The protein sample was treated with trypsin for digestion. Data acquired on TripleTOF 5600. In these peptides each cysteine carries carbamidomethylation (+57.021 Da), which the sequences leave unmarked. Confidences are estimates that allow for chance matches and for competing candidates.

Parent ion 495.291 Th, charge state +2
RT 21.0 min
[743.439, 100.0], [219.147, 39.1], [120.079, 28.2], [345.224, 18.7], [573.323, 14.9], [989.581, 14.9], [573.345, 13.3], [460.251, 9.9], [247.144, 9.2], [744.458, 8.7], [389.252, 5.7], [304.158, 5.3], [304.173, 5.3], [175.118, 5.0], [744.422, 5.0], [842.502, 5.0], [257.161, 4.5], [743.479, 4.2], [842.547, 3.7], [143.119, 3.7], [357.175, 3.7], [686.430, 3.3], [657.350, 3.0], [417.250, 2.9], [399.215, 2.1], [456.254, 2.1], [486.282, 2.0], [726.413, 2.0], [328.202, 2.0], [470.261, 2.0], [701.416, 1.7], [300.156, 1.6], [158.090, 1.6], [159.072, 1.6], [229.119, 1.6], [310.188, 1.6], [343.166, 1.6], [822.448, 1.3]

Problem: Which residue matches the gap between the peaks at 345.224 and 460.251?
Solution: Observed 115.027, residue mass 115.027, matched to aspartate (D).

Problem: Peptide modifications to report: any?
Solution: None.

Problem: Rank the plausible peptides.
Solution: FVGLIDAVR 0.99

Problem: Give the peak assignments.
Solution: 120.079: immonium F; 158.090: y1-NH3; 175.118: y1; 219.147: a2; 229.119: internal-ID; 247.144: b2; 257.161: y2-NH3; 300.156: internal-IDA; 328.202: y3-NH3; 345.224: y3; 389.252: a4; 417.250: b4; 460.251: y4; 486.282: precursor-H2O++; 726.413: y7-NH3; 743.439: y7; 842.502: y8; 989.581: precursor

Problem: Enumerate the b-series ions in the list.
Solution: b2 and b4.

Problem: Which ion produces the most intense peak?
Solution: m/z 743.439 is identified as y7, representing the last 7 residues (GLIDAVR), charge 1+.

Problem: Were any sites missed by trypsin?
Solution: No, none.